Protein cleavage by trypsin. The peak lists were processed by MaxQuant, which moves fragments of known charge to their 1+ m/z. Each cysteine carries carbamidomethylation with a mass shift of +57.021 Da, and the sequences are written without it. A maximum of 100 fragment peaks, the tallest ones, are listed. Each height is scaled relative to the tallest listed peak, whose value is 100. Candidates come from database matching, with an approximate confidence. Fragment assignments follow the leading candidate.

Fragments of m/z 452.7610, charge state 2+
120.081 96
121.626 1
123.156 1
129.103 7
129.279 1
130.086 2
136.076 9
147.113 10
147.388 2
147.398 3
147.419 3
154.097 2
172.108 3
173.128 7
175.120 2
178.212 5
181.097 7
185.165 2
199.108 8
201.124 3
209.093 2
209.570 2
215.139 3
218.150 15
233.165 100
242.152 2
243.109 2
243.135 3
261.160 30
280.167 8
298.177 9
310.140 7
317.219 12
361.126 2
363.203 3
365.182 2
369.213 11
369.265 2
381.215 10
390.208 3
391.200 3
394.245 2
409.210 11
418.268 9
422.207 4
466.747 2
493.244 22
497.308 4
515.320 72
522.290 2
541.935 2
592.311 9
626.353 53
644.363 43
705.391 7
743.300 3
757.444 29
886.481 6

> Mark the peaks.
{"y1+ +K": 147.113, "y2+ +A": 218.150, "y3+ +V": 317.219, "y4+ +T": 418.268, "y5+ +P": 515.320, "y6+ +E": 644.363, "y7+ +L": 757.444, "b2+ +FL": 261.160, "b3+ +E": 390.208, "y1-H2O+": 129.103, "y1-NH3+": 130.086, "y2-NH3+": 201.124, "y5-H2O+": 497.308, "y6-H2O+": 626.353, "a2+": 233.165, "internal PT-H2O": 181.097, "internal PT": 199.108, "internal LE-CO": 215.139, "internal LE": 243.135, "internal PTV-H2O": 280.167, "internal PTV": 298.177, "internal PTVA": 369.213, "immonium F": 120.081}

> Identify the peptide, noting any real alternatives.
1) FLEPTVAK (confidence 99%)